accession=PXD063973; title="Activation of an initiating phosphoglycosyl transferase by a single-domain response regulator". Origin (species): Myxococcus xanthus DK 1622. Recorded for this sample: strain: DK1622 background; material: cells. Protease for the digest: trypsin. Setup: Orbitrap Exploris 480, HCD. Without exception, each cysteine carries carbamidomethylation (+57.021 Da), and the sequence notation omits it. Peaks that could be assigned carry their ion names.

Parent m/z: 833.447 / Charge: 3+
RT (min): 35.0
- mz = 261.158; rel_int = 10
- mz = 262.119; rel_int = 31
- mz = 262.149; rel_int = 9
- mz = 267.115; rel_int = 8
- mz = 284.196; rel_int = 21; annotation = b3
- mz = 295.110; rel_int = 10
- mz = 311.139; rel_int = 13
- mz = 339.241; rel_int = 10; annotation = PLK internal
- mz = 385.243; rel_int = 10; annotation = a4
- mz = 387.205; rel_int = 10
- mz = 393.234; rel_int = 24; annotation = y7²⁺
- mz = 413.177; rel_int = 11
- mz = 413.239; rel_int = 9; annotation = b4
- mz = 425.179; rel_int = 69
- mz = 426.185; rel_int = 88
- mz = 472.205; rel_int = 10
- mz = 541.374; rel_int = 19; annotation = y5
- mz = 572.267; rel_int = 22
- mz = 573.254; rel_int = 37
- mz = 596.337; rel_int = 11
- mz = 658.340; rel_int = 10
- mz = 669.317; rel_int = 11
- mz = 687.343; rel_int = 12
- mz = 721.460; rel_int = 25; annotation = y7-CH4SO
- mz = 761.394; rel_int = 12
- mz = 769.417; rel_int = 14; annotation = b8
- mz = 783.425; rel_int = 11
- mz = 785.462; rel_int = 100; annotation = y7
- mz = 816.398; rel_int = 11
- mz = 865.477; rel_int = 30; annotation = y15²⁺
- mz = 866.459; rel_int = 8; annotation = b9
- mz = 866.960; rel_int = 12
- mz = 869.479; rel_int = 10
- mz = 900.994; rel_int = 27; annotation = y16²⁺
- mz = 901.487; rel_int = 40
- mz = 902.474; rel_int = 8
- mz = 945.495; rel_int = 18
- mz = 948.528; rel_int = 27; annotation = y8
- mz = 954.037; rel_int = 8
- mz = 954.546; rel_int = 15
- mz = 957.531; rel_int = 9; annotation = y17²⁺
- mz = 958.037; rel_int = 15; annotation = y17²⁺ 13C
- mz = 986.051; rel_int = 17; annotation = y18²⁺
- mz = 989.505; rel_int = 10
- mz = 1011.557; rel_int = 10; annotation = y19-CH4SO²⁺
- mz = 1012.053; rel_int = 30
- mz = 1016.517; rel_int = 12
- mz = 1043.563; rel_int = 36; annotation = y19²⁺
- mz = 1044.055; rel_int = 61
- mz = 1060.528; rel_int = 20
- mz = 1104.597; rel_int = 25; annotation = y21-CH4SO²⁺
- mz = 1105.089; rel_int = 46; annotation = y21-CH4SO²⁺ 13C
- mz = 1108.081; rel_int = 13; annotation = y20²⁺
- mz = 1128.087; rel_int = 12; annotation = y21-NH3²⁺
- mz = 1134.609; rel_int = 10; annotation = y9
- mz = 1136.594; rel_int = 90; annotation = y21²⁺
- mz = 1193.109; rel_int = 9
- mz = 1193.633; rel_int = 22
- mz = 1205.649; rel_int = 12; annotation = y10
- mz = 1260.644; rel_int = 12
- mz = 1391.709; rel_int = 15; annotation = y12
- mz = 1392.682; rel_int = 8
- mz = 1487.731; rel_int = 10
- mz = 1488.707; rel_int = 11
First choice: ILGEN(+0.98)GIAPLKADAWYPM(+15.99)PALLK [0.98]
Molecular formula: C117H184N26O32S
Calculated mass: 2497.3291 Da
Share of listed intensity explained: 47%
Backbone bonds with an ion: 14 of 22
From protein: 4-vinyl reductase 4VR domain-containing protein (MXAN_6755, Q1CXK1)
Organism: Myxococcus xanthus
Neutral mass: 2497.319 Da
Order not fixed by the main ion series: L10-K11, A12-D13, P17-M18, P19-K23